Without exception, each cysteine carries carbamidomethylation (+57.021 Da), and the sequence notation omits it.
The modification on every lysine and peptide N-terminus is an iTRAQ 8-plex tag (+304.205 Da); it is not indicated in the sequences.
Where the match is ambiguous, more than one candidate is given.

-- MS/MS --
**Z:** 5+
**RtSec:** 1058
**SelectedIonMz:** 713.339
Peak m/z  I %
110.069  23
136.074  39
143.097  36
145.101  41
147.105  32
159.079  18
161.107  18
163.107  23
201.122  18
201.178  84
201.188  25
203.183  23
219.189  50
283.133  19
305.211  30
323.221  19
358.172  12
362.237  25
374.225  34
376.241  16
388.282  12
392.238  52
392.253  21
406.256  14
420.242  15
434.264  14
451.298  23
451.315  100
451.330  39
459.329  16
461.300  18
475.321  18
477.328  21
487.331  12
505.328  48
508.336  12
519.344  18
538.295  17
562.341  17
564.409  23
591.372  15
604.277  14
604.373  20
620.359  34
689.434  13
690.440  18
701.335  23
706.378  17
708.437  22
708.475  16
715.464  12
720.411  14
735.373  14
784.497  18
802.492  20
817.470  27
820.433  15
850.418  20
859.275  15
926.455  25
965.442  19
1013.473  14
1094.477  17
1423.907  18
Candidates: {"SIDDDDEDNEKPTNGEEDDLGSLK": "90%"}
Formula: C126[13C]21H236N37[15N]3O61
Theoretical neutral mass: 3561.7210 Da
Bond coverage: 9 of 23
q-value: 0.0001
Protein match: Formamidopyrimidine-DNA glycosylase catalytic domain-containing protein (Ahy_A07g037403, A0A445CIM6)
Protein positions: 299-322
Taxon: Arachis hypogaea
Order taken from the database: D8-S22
Ion assignments:
- whole tag, 305.211
- b1, 392.238
- y1, 451.315
- a2, 477.328
- b2, 505.328
- y2, 564.409
- b3, 620.359
- y4-H2O, 690.440
- b4, 735.373
- b5, 850.418
- b6, 965.442
- b7, 1094.477

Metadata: The sample was obtained from Arachis hypogaea. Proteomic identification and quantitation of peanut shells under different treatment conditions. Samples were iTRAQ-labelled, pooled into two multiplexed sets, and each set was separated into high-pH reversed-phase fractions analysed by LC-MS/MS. Sample conditions: run type: fraction series; material: shell; extract: high-pH reversed-phase peptide fraction; itraq channels: mixed treatment conditions. Peptides were produced with trypsin as the protease. Data were collected on TripleTOF 5600.